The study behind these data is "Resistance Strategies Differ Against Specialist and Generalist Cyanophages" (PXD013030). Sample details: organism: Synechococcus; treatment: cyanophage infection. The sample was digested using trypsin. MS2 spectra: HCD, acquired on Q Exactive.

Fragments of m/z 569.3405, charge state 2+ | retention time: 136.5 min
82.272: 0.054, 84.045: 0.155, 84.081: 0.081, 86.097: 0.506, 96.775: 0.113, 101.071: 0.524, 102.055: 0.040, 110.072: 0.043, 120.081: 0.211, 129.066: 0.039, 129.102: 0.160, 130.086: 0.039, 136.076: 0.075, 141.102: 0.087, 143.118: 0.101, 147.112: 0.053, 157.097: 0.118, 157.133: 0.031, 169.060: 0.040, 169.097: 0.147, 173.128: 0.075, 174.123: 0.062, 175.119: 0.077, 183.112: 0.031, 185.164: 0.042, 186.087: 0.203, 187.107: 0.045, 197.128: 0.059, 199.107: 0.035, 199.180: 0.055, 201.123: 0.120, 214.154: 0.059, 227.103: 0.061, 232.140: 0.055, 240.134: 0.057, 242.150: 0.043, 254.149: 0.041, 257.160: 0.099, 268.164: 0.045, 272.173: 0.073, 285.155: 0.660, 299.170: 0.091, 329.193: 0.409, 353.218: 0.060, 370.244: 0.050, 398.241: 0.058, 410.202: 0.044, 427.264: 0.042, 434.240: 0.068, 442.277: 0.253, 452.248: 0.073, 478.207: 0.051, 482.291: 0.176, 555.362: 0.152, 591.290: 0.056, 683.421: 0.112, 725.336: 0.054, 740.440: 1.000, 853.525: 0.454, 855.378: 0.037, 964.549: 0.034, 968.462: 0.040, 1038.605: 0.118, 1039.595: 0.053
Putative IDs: {"VGQLGQILGPR": 0.99}
Bond coverage: 10 of 10; Precursor neutral mass: 1136.666 Da; Order not fixed by the main ion series: none
Labelled peaks:
740.44 → y7
285.16 → b3
101.07 → imm. Q
86.10 → imm. L/I
853.53 → y8
329.19 → y3
442.28 → y4
186.09 → internal-GQ
129.10 → a2
84.05 → imm. Q-NH3
555.36 → y5
1038.61 → y10
157.10 → b2
683.42 → y6
257.16 → a3
299.17 → internal-GQL
175.12 → y1
272.17 → y2
214.15 → internal-QL-CO
398.24 → b4
370.24 → a4
268.16 → internal-LGP
242.15 → internal-QL
427.26 → y8(2+)
964.55 → y9-NH3